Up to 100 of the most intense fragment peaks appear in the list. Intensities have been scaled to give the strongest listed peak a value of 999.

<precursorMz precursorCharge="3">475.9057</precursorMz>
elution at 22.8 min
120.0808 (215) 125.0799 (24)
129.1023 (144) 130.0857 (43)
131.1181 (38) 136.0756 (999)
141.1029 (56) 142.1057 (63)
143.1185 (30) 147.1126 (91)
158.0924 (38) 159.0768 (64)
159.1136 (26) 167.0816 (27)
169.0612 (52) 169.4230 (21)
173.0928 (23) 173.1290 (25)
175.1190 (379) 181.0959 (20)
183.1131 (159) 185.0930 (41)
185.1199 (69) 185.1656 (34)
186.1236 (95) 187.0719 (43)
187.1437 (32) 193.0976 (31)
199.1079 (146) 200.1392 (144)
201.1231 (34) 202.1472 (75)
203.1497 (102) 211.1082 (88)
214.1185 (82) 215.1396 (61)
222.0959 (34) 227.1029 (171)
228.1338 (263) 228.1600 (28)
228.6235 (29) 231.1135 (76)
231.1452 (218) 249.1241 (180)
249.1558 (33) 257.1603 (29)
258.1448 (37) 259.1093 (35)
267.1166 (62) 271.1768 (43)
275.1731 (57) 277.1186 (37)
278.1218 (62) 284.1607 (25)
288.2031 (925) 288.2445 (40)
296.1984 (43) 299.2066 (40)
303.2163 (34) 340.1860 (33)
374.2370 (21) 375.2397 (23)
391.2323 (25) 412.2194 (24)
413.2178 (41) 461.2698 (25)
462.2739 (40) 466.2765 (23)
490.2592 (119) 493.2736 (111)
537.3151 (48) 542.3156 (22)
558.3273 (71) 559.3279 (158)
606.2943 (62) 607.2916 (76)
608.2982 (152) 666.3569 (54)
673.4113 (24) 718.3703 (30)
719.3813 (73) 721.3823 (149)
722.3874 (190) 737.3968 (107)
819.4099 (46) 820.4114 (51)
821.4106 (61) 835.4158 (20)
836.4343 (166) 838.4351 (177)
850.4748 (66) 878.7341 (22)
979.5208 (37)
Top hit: EGYPEIAEAYKR
Match confidence: 99%
Modifications: none; Calculated monoisotopic mass: 1424.6936 Da; Bond coverage: 9 of 11; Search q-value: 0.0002; Neutral mass: 1424.695 Da; Order not fixed by the main ion series: E1-G2, Y3-P4
Labelled peaks: 175.1190 -> y1, 303.2163 -> y2, 466.2765 -> y3, 537.3151 -> y4, 666.3569 -> y5, 737.3968 -> y6, 850.4748 -> y7, 979.5208 -> y8, 490.2592 -> y8++, 187.0719 -> b2, 158.0924 -> y1-NH3, 719.3813 -> y6-H2O, 169.0612 -> b2-H2O, 159.0768 -> a2, 340.1860 -> int(PEI), 136.0756 -> immonium Y

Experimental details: Proteins were digested with trypsin. These are HCD spectra acquired on Q Exactive HF.